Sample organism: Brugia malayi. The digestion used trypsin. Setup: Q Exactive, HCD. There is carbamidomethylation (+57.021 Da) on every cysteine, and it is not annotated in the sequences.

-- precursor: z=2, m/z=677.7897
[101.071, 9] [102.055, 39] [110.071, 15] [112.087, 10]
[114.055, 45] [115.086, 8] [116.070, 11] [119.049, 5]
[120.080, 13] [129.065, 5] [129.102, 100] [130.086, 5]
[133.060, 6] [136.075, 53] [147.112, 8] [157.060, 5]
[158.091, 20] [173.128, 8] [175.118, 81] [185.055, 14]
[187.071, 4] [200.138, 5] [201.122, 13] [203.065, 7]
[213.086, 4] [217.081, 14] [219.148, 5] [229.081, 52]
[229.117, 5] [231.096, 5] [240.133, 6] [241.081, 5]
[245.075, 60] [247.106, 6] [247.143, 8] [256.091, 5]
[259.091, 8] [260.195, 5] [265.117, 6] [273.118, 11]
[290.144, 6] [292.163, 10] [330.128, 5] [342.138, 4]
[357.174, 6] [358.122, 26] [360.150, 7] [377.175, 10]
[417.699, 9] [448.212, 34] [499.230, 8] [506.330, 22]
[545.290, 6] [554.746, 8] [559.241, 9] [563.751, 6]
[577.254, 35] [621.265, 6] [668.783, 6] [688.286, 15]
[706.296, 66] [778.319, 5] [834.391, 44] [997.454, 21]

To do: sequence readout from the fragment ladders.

Charge 2+ and m/z 677.7897 put the neutral mass of the precursor at 1353.565 Da.

Start at 19.018 (water plus a proton) and follow the y series from the C-terminus:
y1 175.118: +156.100 = R
y2 290.144: +115.026 = D
y3 377.175: +87.031 = S
y4 448.212: +71.037 = A
y5 577.254: +129.042 = E
y6 706.296: +129.042 = E
y7 834.391: +128.095 = K
y8 997.454: +163.063 = Y
Gap between the last y ion and the whole peptide (MH+): 357.12 = a gap (residues unknown)

Beginning at a proton (1.007), read the b ions from the N-terminus:
b1 114.055: +113.048 = A with the terminal +42.01
b2 229.081: +115.026 = D
b3 358.122: +129.041 = E
b 778.319: +420.197 = a gap (residues unknown)

The assignment is (ac)-ADEYKEEASDR, and calculation gives its mass as 1353.568 Da.

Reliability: 0.99
Peak annotations:
102.055 → immonium E
112.087 → immonium R-NH3
114.055 → b1
136.075 → immonium Y
158.091 → y1-NH3
175.118 → y1
185.055 → SD-H2O internal
203.065 → SD internal
217.081 → DE-CO internal
229.081 → b2
231.096 → EE-CO internal
241.081 → EE-H2O internal
245.075 → DE internal
259.091 → EE internal
273.118 → y2-NH3
290.144 → y2
292.163 → YK internal
330.128 → a3
358.122 → b3
360.150 → y3-NH3
377.175 → y3
417.699 → y7²⁺
448.212 → y4
499.230 → y8²⁺
554.746 → y9-H2O²⁺
559.241 → y5-H2O
563.751 → y9²⁺
577.254 → y5
621.265 → y10²⁺
668.783 → p-H2O²⁺
688.286 → y6-H2O
706.296 → y6
778.319 → b6
834.391 → y7
997.454 → y8